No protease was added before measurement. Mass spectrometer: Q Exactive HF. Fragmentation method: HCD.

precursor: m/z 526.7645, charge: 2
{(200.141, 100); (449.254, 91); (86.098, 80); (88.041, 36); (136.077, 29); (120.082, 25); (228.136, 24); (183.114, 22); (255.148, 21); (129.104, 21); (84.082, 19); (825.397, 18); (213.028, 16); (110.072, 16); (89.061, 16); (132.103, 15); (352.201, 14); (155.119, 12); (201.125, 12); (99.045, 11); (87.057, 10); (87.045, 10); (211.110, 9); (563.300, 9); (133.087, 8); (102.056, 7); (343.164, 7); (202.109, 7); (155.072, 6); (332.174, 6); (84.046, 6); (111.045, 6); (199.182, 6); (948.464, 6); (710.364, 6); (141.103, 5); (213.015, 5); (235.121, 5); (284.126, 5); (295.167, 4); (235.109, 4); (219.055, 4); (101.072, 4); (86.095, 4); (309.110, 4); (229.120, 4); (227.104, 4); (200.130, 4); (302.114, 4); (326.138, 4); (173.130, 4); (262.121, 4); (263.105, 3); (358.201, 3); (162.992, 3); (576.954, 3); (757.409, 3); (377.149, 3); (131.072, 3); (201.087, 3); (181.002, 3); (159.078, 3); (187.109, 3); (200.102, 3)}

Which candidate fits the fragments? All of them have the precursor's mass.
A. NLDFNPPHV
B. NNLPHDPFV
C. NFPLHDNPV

Pick A, NLDFNPPHV. Per candidate, the matched b and y ions number 8 for A, 0 for B and 1 for C.

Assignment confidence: highly likely, 90%
Fragment ions: 86.10 (imm L/I); 87.06 (a1); 88.04 (imm D); 110.07 (imm H); 120.08 (imm F); 200.14 (a2); 201.13 (internal LD-CO); 211.11 (b2-NH3); 228.14 (b2); 229.12 (internal LD); 235.11 (internal DF-CO); 235.12 (internal PH); 255.15 (y2); 262.12 (internal FN); 263.11 (internal DF); 326.14 (b3-NH3); 332.17 (internal PPH); 343.16 (b3); 352.20 (y3); 377.15 (internal DFN); 449.25 (y4); 563.30 (y5); 710.36 (y6); 825.40 (y7)